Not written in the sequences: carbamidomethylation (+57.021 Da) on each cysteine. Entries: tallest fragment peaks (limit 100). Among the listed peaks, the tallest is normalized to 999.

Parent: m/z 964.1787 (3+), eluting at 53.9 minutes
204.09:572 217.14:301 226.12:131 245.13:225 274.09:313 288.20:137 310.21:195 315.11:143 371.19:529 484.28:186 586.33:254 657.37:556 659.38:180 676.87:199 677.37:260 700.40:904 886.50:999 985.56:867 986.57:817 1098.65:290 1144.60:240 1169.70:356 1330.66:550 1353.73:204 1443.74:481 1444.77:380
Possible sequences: {"LMLGTCPTKEDKEAFAIVSVPVSEIR": "90%"}
Elemental formula: C127H212N32O40S2
Calculated mass: 2889.4980 Da
Precursor mass error: +5.6 ppm
Matched intensity: 46%
Backbone bonds with an ion: 8 of 25
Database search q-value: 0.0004
Protein: Inositol 1,4,5-trisphosphate-gated calcium channel ITPR3 (Itpr3, P70227)
Position in protein: 415-440
Species: Mus musculus
Order taken from the database: L1-M2, L3-F15, S19-V20, V22-E24, I25-R26
Annotated peaks: 886.50 [y8] | 700.40 [y6] | 985.56 [y9] | 1169.70 [y11] | 217.14 [a2] | 1098.65 [y10] | 586.33 [y5-NH3] | 1144.60 [b21++] | 245.13 [b2] | 484.28 [y9-H2O++] | 288.20 [y2]

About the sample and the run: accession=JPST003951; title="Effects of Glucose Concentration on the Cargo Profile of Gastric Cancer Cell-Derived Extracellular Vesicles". The analysed material came from Mus musculus. The sample: strain: GAN-KP gastric cancer cells; material: extracellular vesicles from conditioned medium. Proteins were cut into peptides with trypsin. Source instrument: Q Exactive.